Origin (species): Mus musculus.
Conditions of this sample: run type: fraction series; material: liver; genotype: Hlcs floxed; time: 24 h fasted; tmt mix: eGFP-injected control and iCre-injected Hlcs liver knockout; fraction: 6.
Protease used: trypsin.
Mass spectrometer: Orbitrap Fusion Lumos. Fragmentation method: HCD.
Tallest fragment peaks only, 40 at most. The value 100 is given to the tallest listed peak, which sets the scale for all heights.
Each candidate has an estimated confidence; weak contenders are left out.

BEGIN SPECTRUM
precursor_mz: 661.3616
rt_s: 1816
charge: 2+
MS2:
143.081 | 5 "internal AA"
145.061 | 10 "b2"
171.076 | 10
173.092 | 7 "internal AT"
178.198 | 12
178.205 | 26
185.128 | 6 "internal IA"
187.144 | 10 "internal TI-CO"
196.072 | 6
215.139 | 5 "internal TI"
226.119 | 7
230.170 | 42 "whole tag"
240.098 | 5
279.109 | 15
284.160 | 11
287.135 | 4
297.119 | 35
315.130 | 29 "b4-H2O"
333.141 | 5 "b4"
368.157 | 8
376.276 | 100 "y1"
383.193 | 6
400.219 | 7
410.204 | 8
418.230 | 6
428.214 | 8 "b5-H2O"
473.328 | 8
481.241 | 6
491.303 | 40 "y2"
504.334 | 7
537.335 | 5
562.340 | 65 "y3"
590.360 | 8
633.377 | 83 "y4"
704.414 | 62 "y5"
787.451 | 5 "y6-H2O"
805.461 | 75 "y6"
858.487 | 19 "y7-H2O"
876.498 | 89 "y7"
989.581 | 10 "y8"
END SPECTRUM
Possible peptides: {"GSSTIATAAADK(+229.16)": "99%"}
Modified residues: a TMT 6/10/11-plex tag on K12 | Formula: C52[13C]4H97N14[15N]O21 | Monoisotopic mass: 1320.7088 Da | Precursor error: -0.1 ppm | Backbone bonds with an ion: 9 of 11 | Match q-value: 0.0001 | Neutral mass: 1320.709 Da | Order taken from the database: G1-S2, S3-T4